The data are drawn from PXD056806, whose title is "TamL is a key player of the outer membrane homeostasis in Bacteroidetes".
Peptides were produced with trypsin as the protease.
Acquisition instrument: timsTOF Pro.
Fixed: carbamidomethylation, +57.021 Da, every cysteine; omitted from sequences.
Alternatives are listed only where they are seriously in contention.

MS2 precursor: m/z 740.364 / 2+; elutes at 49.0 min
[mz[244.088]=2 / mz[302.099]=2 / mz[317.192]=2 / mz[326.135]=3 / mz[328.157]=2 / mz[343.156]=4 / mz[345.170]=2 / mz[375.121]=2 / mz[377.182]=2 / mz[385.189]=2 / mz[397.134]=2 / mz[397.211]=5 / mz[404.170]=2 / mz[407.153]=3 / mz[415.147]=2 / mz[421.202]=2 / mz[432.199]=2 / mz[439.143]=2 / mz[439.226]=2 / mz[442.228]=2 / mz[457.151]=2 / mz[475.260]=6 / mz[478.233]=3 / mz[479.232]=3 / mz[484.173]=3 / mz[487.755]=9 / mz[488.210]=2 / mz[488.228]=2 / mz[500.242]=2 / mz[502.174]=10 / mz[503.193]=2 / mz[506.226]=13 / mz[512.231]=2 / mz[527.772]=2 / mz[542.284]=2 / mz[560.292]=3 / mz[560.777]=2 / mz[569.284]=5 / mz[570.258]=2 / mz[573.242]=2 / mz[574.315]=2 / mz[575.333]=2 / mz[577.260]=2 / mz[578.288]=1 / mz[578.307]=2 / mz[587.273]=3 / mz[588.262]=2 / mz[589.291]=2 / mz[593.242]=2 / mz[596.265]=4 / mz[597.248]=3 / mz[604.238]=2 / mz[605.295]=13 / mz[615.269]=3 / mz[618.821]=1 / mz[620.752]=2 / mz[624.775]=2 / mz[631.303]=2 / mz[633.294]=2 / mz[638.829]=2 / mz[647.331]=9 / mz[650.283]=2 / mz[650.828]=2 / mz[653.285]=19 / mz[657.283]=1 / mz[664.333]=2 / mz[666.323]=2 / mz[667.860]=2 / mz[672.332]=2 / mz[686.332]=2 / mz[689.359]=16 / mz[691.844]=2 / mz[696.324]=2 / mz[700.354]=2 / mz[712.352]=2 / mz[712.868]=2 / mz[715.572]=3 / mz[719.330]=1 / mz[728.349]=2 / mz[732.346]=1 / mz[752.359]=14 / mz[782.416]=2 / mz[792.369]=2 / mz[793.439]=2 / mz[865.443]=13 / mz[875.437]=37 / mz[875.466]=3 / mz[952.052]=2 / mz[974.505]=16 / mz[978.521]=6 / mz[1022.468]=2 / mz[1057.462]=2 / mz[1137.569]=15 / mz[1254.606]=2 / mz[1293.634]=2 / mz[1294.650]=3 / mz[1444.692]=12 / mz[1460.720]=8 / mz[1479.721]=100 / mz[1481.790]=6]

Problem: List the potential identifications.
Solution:
* GEGVYVWDVDGKR | 99%

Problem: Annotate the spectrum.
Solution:
| m/z | ion |
|---|---|
| 343.156 | b4 |
| 475.260 | y4 |
| 487.755 | y8^2 |
| 488.210 | b5-H2O |
| 506.226 | b5 |
| 560.292 | y9-H2O^2 |
| 560.777 | y9-NH3^2 |
| 569.284 | y9^2 |
| 587.273 | b6-H2O |
| 605.295 | b6 |
| 618.821 | y10^2 |
| 638.829 | y11-NH3^2 |
| 647.331 | y11^2 |
| 672.332 | y6-NH3 |
| 689.359 | y6 |
| 875.437 | y7 |
| 974.505 | y8 |
| 1137.569 | y9 |
| 1293.634 | y11 |
| 1479.721 | p |
Likely co-fragmented peptide: DADAEIIVGGNYDK, 2+, precursor 740.35. Ions: b3 302.099, b5 502.174, y5 596.265, y6 653.285, b7 728.349, y7 752.359, y8 865.443, y9 978.521